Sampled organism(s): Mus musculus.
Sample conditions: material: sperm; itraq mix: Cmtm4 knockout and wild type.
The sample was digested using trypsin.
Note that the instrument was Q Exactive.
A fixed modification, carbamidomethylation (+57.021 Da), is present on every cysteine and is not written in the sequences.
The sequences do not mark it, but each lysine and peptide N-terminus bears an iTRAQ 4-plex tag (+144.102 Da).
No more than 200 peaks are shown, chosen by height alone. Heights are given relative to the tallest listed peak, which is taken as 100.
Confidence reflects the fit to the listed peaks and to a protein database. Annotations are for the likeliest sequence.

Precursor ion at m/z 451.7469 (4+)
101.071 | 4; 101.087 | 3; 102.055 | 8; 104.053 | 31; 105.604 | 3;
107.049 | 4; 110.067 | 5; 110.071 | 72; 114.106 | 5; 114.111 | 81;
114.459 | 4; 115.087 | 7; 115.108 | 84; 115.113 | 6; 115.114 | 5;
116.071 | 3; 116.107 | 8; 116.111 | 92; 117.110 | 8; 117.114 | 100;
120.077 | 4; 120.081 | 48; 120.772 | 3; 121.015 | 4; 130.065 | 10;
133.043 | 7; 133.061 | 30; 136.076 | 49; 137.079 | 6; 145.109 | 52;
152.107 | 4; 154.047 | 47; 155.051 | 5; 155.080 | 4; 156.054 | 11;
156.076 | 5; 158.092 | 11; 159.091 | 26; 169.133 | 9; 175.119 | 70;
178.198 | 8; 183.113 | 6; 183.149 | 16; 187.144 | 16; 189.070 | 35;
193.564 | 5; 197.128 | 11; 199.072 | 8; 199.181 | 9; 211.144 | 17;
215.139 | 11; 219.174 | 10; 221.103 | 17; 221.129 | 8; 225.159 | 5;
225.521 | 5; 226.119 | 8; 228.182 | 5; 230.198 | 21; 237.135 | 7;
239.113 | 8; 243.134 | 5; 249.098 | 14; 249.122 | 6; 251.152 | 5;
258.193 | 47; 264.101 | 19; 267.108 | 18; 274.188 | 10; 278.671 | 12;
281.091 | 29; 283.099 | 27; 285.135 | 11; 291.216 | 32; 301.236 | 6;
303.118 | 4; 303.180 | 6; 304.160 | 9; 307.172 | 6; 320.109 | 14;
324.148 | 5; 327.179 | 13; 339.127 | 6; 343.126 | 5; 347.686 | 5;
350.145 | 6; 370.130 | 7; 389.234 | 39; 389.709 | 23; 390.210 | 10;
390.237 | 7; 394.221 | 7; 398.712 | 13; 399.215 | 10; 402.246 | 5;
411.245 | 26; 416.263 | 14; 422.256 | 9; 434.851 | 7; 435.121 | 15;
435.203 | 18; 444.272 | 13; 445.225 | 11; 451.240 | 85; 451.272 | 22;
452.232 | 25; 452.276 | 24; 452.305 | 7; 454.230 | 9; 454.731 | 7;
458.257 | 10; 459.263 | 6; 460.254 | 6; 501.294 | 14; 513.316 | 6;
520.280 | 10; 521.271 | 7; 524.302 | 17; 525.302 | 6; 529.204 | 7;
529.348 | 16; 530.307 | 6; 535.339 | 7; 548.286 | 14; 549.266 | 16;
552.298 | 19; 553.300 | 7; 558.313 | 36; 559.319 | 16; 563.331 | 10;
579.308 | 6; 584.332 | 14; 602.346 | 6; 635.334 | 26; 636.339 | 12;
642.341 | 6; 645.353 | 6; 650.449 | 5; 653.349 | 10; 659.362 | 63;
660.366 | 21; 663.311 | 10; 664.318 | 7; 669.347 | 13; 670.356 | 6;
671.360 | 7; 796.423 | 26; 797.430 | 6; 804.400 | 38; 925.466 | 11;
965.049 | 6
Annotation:
m/z 175.119: y1 +R
m/z 274.188: y2 +V
m/z 411.245: y3 +H
m/z 558.313: y4 +F
m/z 659.362: y5 +T
m/z 796.423: y6 +H
m/z 398.712: y6++
m/z 925.466: y7 +E
m/z 258.193: b1 +I
m/z 389.234: b2 +M
m/z 552.298: b3 +Y
m/z 653.349: b4 +T
m/z 158.092: y1-NH3
m/z 394.221: y3-NH3
m/z 642.341: y5-NH3
m/z 389.709: y6-H2O++
m/z 454.230: y7-H2O++
m/z 635.334: b4-H2O
m/z 230.198: a1
m/z 524.302: a3
m/z 187.144: TI-CO internal
m/z 197.128: TI-H2O internal
m/z 215.139: TI internal
m/z 221.103: HT-H2O internal
m/z 221.129: TF-CO internal
m/z 237.135: HV internal
m/z 239.113: HT internal
m/z 243.134: LE internal
m/z 249.098: EH-H2O internal
m/z 249.122: TF internal
m/z 267.108: EH internal
m/z 285.135: FH internal
m/z 102.055: imm(E)
m/z 104.053: imm(M)
m/z 110.071: imm(H)
m/z 120.081: imm(F)
m/z 136.076: imm(Y)
m/z 145.109: cleaved tag
m/z 114.106: tag reporter
m/z 114.111: tag reporter
m/z 115.108: tag reporter
m/z 115.113: tag reporter
m/z 115.114: tag reporter
m/z 116.107: tag reporter
m/z 116.111: tag reporter
m/z 117.110: tag reporter
m/z 117.114: tag reporter
m/z 137.079: imm(Y) isotope
m/z 390.210: y6-H2O++ isotope
m/z 390.237: b2 isotope
m/z 399.215: y6++ isotope
m/z 454.731: y7-H2O++ isotope
m/z 525.302: a3 isotope
m/z 553.300: b3 isotope
m/z 559.319: y4 isotope
m/z 636.339: b4-H2O isotope
m/z 660.366: y5 isotope
m/z 797.430: y6 isotope
Likeliest peptide: IMYTILEHTFHVR (firm, 99%)
Formula: C81[13C]3H130N21[15N]O20S
Theoretical neutral mass: 1802.9623 Da
Intensity explained: 56%
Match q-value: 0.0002
Protein: Glycine--tRNA ligase (Gars1, Q9CZD3)
Precursor neutral mass: 1802.958 Da